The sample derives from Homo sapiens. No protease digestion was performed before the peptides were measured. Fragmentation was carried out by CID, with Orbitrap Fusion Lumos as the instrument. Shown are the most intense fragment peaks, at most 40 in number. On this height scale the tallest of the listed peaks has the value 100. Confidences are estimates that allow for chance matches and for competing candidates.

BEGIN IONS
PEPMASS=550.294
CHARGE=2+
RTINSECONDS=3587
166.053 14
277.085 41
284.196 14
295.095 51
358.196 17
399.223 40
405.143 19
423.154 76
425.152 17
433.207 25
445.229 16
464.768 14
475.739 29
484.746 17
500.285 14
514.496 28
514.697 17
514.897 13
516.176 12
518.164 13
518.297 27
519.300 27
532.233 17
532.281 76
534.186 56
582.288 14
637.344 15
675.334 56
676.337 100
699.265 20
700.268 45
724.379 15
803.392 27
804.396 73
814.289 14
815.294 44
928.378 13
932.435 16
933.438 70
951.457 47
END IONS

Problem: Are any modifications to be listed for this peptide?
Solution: Nope.

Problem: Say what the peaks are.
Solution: 358.196 -> y3, 445.229 -> y4, 582.288 -> y5, 518.297 -> b4, 484.746 -> b8^2+, 500.285 -> b4-H2O, 637.344 -> b5-H2O, 724.379 -> b6-H2O, 951.457 -> b8-NH3, 475.739 -> b8-H2O^2+

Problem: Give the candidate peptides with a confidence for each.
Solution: QYLLHSPEL, near certain
Likely interfering peptide: VALDFEQEM(ox) (2+), giving 166.053 -> y1, 284.196 -> b3, 295.095 -> y2, 399.223 -> b4, 423.154 -> y3, 675.334 -> b6, 699.265 -> y5, 803.392 -> b7, 814.289 -> y6, 932.435 -> b8